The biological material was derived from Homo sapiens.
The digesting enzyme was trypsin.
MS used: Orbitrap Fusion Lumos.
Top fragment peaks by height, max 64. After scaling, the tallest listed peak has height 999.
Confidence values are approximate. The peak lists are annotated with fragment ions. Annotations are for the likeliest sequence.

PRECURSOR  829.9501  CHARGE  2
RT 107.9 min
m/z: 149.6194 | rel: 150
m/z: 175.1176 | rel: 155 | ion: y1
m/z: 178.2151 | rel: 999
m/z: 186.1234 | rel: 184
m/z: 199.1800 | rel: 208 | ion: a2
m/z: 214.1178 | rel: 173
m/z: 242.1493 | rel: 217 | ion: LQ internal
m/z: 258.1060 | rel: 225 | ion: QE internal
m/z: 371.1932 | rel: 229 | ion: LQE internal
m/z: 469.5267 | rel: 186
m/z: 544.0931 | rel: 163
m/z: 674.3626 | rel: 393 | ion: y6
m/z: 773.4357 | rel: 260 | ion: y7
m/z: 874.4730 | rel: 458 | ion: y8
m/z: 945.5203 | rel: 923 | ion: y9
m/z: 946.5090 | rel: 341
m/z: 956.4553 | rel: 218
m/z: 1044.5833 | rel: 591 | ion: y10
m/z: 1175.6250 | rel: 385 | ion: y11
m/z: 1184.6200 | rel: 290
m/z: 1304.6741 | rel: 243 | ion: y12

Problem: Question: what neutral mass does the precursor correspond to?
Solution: The expression (m/z − 1.00728) × 2 evaluates to 1657.886 Da.

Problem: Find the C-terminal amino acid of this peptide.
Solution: Arginine, symbol R.

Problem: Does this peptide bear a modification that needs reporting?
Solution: The answer is no.

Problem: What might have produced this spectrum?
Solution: ILQEMVATVSPAMIR
Confidence in the match: secure, 99%
Alternative assignments: none close